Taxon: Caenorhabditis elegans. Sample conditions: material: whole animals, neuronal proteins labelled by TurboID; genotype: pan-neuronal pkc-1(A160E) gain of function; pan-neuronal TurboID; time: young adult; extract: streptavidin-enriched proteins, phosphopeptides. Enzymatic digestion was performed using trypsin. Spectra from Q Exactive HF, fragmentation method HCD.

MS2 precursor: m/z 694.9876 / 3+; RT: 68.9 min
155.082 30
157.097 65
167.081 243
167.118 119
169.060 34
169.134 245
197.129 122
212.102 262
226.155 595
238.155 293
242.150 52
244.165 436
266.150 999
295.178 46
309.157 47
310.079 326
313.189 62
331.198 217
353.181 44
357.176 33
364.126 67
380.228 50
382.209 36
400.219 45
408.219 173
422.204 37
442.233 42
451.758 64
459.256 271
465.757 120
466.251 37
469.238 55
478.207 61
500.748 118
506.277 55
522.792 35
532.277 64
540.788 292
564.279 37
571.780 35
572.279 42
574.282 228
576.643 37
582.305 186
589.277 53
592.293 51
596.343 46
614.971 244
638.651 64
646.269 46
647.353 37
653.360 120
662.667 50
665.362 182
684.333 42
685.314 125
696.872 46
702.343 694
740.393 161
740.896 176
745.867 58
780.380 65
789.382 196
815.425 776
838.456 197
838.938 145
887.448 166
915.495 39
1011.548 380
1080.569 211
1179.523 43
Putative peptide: AAS[Phospho]PVSSPKS[Phospho]PVIQDQSPK
Certainty: confident
Elemental formula: C83H141N23O35P2 | Calculated mass: 2081.9436 Da | Precursor error: -1.2 ppm | Protein match: Protein Phosphatase Four Regulatory subunit (ppfr-2, P91198) | Species: Caenorhabditis elegans | Measured neutral mass: 2081.941 Da | Order taken from the database: A1-S3, P4-V5, S7-S10, P11-V12, P18-K19
Identified fragments: y3-H2O++ 157.097 | PV-CO internal 169.134 | PV internal 197.129 | b3-H3PO4 212.102 | y2-H2O 226.155 | IQ internal 242.150 | y2 244.165 | b4-H3PO4 309.157 | b3 310.079 | y3-H2O 313.189 | y3 331.198 | IQD internal 357.176 | S[Phospho]PV internal 364.126 | SSPK internal 400.219 | y7++ 408.219 | y4-NH3 442.233 | y4 459.256 | y9++ 506.277 | y10-H3PO4++ 540.788 | y5 574.282 | PKS[Phospho]PV internal 589.277 | PVSSPK internal 596.343 | y12-H3PO4++ 653.360 | y6-H2O 684.333 | y6-NH3 685.314 | y13-H3PO4++ 696.872 | y6 702.343 | y14-H3PO4++ 740.393 | y14-H3PO4++ iso1 740.896 | y13++ 745.867 | y14-H2O++ 780.380 | y14++ 789.382 | y7 815.425 | y16-H3PO4++ 838.456 | y16++ 887.448 | y9 1011.548 | y10-H3PO4 1080.569